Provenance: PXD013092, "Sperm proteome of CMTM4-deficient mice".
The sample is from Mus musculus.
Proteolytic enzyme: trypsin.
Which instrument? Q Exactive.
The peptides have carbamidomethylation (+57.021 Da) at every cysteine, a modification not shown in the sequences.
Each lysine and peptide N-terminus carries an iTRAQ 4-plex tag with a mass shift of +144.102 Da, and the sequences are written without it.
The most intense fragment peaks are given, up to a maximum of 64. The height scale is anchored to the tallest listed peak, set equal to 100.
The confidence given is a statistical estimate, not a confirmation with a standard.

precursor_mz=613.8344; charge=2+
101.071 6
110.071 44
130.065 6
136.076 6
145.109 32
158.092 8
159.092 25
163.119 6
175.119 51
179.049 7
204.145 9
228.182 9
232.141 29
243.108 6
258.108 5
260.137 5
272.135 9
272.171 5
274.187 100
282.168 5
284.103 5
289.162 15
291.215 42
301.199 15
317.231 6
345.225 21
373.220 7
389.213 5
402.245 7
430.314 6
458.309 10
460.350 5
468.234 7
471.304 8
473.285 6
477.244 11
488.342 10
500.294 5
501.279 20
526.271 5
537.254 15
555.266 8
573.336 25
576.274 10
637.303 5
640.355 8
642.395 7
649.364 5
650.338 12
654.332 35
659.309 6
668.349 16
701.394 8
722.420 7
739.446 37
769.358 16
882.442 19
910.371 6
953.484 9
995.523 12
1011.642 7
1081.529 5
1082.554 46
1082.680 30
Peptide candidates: {"SILDQHDVR": "almost certain"}
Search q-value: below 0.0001
Protein match: Prostamide/prostaglandin F synthase (Prxl2b, Q9DB60)
Protein positions: 59-67
Species: Mus musculus
Residues the ladder does not order: none
Fragment annotation:
274.187: y2
175.119: y1
110.071: imm. H
654.332: y5
145.109: tag ion
232.141: b1
573.336: b4
345.225: b2
882.442: y7
769.358: y6
995.523: y8
477.244: b7(2+)
458.309: b3
953.484: b7
204.145: a1
701.394: b5
158.092: y1-17
468.234: b7-18(2+)
317.231: a2
430.314: a3
101.071: imm. Q
389.213: y3
637.303: y5-17
526.271: y4